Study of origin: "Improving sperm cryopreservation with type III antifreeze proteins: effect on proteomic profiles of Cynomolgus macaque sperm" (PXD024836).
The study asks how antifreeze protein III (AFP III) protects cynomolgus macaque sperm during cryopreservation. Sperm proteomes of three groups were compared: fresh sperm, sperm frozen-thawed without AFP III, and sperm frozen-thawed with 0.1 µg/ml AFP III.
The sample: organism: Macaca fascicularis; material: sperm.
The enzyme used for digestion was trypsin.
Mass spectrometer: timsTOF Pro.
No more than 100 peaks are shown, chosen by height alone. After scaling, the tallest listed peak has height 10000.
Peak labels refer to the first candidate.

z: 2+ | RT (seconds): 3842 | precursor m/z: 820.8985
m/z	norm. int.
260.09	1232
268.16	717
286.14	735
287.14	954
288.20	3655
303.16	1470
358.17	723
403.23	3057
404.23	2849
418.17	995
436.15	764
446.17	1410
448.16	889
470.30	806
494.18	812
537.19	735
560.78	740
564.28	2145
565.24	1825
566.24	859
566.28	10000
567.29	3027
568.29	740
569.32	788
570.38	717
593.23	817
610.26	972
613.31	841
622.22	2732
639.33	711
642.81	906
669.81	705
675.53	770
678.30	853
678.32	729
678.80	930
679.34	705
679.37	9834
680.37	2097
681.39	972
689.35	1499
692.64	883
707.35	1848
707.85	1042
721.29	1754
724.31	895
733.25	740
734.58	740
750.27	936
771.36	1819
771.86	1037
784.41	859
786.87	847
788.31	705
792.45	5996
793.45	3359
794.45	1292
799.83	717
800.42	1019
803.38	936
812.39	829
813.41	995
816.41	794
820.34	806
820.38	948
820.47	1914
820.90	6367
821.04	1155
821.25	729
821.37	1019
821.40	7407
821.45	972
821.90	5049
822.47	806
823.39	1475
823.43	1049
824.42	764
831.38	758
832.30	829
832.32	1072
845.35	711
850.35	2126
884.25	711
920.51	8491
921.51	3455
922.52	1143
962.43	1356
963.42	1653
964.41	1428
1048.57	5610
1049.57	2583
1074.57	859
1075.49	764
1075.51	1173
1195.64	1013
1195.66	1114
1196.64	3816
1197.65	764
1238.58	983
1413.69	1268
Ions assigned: y(4) 566.28; y(5) 679.37; y(7) 920.51; prec(2+) 820.90; y(6) 792.45; y(8) 1048.57; y(2) 288.20; y(7) M+1 921.51; y(6) M+1 793.45; y(3) 403.23; y(4) M+1 567.29; y(8) M+1 1049.57; y(5) M+1 680.37; a(5) 565.24; y(12)(2+) 771.36; b(6) 721.29; b(4) 446.17; b(8) 962.43; y(6) M+2 794.45; b(9) 1075.51; y(7) M+2 922.52; b(7)-NH3 832.32; y(12)(2+) M+1 771.86; y(9) 1195.64; a(4) 418.17; b(10) 1238.58; prec-NH3(2+) 812.39; b(5) 593.23; y(4) M+2 568.29; b(3) 286.14; y(10)(2+) 678.32; y(10)-NH3(2+) 669.81
Candidates: {"VEGC[+57.0215]FQQLLYDIR": "confident, 99%"}
Mods: carbamidomethylation on C4
Error: -12.4 ppm
Bonds covered: 10 of 12
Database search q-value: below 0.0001
Measured neutral mass: 1639.782 Da
Order not shown by the fragments: E2-G3, I12-R13